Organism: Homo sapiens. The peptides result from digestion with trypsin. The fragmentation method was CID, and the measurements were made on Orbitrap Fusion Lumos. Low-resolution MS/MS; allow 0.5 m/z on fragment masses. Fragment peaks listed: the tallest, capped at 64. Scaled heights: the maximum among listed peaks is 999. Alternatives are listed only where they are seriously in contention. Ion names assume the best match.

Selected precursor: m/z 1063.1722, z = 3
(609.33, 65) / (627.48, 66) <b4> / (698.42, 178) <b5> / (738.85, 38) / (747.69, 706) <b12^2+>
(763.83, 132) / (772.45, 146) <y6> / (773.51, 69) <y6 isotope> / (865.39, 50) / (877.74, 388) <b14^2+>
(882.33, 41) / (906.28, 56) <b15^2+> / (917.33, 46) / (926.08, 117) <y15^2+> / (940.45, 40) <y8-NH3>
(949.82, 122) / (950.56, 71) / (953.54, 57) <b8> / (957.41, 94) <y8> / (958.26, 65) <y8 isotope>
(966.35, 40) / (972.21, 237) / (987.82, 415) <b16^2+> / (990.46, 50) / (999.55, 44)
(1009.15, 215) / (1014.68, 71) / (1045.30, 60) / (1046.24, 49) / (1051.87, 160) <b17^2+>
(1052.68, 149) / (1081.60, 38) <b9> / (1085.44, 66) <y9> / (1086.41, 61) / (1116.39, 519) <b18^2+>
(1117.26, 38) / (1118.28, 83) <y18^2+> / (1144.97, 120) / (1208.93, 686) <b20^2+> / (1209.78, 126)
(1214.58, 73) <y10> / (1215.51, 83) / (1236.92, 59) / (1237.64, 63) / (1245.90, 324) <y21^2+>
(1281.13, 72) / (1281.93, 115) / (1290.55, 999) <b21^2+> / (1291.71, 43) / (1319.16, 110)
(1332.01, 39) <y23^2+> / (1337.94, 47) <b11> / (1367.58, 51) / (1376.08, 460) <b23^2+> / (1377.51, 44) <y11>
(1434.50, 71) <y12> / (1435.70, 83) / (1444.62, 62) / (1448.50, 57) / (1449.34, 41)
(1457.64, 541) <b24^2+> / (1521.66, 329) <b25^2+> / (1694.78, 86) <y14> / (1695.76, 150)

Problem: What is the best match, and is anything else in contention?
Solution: [TMT6plex]-APQTAPSAQQQRPYGYEQGQYGNYQQ (almost certain)

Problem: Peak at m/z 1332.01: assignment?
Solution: The ion y23^2+ gives the peak at m/z 1332.01; it corresponds to the last 23 residues (TAPSAQQQRPYGYEQGQYGNYQQ), charge 2+.

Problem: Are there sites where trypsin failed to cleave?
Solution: No.

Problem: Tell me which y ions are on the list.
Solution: y6, y8, y9, y10, y11, y12, y14, y15, y18, y21 and y23.

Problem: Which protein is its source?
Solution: Calcium-responsive transactivator (SS18L1, O75177), residues 371 to 396.